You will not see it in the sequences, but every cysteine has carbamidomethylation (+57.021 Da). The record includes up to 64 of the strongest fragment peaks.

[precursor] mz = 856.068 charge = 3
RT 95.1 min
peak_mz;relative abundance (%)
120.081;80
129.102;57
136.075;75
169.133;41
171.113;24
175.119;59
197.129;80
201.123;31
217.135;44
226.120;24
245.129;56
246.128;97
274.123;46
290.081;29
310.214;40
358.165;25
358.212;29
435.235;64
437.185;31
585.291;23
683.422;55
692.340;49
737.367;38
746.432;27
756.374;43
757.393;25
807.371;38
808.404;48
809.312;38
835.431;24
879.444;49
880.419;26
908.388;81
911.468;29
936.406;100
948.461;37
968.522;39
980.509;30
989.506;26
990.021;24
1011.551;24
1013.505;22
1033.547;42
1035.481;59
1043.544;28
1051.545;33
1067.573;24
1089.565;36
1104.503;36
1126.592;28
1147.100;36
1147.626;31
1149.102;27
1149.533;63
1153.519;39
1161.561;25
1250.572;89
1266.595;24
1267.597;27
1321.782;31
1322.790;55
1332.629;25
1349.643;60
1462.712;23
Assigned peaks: 175.119 [y1 +R]; 435.235 [y3 +PY]; 692.340 [y5 +QE]; 807.371 [y6 +D]; 936.406 [y7 +E]; 1035.481 [y8 +V]; 1149.533 [y9 +N]; 1250.572 [y10 +T]; 1349.643 [y11 +V]; 1462.712 [y12 +I]; 879.444 [y15++ +VPV]; 290.081 [b2 +CE]; 809.312 [b7]; 908.388 [b8 +V]; 1104.503 [b10 +PV]; 1332.629 [y11-NH3]; 310.214 [internal-PVI]; 136.075 [imm. Y]
Likeliest peptide: CEEGGLYVPVIVTNVEDQEPYR, probability 0.90
Monoisotopic mass: 2565.2057 Da; Explained intensity: 37%; Residues the ladder does not order: C1-E2, E3-Y7, P9-V10, Q18-E19, P20-Y21

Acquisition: Species of origin: Toxoplasma gondii ME49. The sample was digested using trypsin. The mass spectrometer used for acquisition was Orbitrap Eclipse.